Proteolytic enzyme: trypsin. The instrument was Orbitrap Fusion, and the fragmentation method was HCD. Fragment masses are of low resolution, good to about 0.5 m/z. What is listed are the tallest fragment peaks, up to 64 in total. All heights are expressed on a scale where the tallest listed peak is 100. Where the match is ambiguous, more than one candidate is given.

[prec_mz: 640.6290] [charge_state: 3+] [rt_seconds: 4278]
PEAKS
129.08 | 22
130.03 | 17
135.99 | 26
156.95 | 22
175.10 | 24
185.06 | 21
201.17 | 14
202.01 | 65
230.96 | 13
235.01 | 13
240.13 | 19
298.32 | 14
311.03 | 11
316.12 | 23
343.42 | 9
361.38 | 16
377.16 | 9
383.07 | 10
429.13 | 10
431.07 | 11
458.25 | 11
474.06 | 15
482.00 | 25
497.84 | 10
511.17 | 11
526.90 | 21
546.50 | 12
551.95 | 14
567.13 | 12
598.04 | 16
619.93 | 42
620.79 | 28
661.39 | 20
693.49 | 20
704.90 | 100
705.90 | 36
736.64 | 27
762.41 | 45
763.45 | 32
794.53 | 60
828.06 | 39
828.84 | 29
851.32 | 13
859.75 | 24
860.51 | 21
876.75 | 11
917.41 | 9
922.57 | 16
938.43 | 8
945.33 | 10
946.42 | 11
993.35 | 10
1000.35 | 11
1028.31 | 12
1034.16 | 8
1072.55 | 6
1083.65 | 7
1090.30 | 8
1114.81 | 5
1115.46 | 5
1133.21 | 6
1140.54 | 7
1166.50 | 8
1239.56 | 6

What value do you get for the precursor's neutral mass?
1918.865 Da, the result of (m/z minus 1.00728) times 3.

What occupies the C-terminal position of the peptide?
Arginine [R].

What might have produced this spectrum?
#1 SNMDSM[Oxidation]FEAYIGNLRR, very strong, 99%

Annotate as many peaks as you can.
135.99	imm. Y
175.10	y(1)
185.06	b(2)-NH3
202.01	b(2)
431.07	b(4)-NH3
482.00	y(8)^2
546.50	y(9)^2
619.93	y(10)^2
693.49	y(11)^2
794.53	y(13)^2
859.75	y(14)^2
917.41	y(15)^2

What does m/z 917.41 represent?
The peak at m/z 917.41 comes from y(15)^2, that is, the last 15 residues (NMDSMFEAYIGNLRR), charge 2+.

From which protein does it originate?
Keratin, type II cytoskeletal 8 (krt8.L, A0A974DRN8), residues 142 to 157.

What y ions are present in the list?
y1, y8, y9, y10, y11, y13, y14 and y15.

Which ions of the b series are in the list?
b2.